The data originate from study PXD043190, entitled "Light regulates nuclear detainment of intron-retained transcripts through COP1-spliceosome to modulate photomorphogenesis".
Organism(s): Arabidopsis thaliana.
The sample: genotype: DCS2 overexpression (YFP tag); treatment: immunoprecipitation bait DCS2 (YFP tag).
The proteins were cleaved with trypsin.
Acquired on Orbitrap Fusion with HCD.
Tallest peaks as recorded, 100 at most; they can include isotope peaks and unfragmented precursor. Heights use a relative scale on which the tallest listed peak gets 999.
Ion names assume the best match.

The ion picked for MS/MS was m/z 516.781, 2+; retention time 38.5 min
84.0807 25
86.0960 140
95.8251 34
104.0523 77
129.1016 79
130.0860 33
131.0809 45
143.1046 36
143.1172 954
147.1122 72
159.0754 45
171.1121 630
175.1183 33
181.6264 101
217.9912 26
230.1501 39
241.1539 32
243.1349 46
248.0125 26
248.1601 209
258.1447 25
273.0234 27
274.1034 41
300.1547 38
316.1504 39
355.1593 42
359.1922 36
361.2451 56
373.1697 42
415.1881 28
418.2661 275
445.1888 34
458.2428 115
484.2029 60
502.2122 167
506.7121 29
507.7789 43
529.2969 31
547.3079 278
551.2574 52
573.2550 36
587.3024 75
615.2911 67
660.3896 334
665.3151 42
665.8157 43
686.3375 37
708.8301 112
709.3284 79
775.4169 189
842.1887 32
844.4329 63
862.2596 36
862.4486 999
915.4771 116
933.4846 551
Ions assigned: y8 862.4486, a2 143.1172, b2 171.1121, y9 933.4846, y6 660.3896, y5 547.3079, y4 418.2661, y2 248.1601, y7 775.4169, imm(L/I) 86.0960, y9-H2O 915.4771, y9-H2O^2 458.2428, y1-H2O 129.1016, a6 587.3024, y1 147.1122, b6 615.2911, y8-H2O 844.4329, y3 361.2451, int(IE) 243.1349, int(AS-CO) 131.0809, int(AS) 159.0754, prec-H2O^2 507.7789, b4-H2O 355.1593, b4 373.1697, int(ASD) 274.1034, a3 230.1501, int(SDI) 316.1504, int(IEG) 300.1547, int(SDIE) 445.1888, y1-NH3 130.0860, y5-H2O 529.2969, imm(K-NH3) 84.0807, b3 258.1447
Matches:
1) VASDIEGITK (99%)
Mods: none | Chemical formula: C44H77N11O17 | Explained intensity: 83% | Order not fixed by the main ion series: none